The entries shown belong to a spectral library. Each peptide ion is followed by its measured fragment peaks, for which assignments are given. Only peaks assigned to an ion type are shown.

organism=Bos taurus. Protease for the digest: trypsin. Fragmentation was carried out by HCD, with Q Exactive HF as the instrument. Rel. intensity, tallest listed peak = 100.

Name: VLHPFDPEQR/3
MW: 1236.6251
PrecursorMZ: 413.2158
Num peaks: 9
158.09 16 y1-NH3+
175.12 67 y1+
303.18 75 y2+
350.22 53 b3+
360.16 36 int(PFD)
432.22 42 y3+
511.27 19 y4-H2O+
529.27 100 y4+
709.37 24 b6+
Chance of being right: 99%

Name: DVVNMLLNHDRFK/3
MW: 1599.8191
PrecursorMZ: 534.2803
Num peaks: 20
147.11 4 y1+
187.11 100 a2+
214.12 14 int(VN)
215.10 24 b2+
218.10 3 int(NM-CO)
245.13 3 int(ML)
246.09 6 int(NM)
314.17 4 b3+
345.16 9 int(VNM)
359.17 6 int(NML)
450.28 6 y3+
565.31 3 y4+
587.31 3 y9++
644.33 7 y10++
693.87 11 y11++
702.36 4 y5+
816.41 10 y6+
912.47 3 y7-NH3+
929.49 11 y7+
1042.57 5 y8+
Chance of being right: 99%

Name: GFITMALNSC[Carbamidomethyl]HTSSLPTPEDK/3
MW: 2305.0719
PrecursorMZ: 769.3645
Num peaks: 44
147.11 10 y1+
177.10 66 a2+
187.14 12 int(IT-CO)
197.13 7 int(IT-H2O)
199.11 4 int(PT)
205.10 63 b2+
215.14 24 int(IT)
227.10 5 int(PE)
233.10 10 int(TM)
262.14 28 y2+
304.13 12 int(TMA)
318.18 25 b3+
342.13 13 int(PED)
391.18 5 y3+
401.22 18 b4-H2O+
417.22 7 int(ITMA)
419.23 29 b4+
470.22 10 y4-H2O+
488.24 100 y4+
532.26 8 b5-H2O+
540.23 5 int(PTPED)
589.28 9 y5+
603.29 6 b6-H2O+
621.31 5 b6+
668.32 13 y6-H2O+
686.34 76 y6+
729.82 5 y13++
786.84 12 y14++
799.41 8 y7+
843.39 15 y15++
878.91 24 y16++
886.45 10 y8+
935.43 4 y17-H2O++
944.43 24 y17++
973.48 14 y9+
985.95 6 y18-H2O++
994.96 36 y18++
1051.49 6 y19++
1071.47 6 b20-H2O++
1074.53 14 y10+
1211.59 11 y11+
1371.61 5 y12+
1458.65 6 y13+
1572.68 6 y14+
Chance of being right: 99%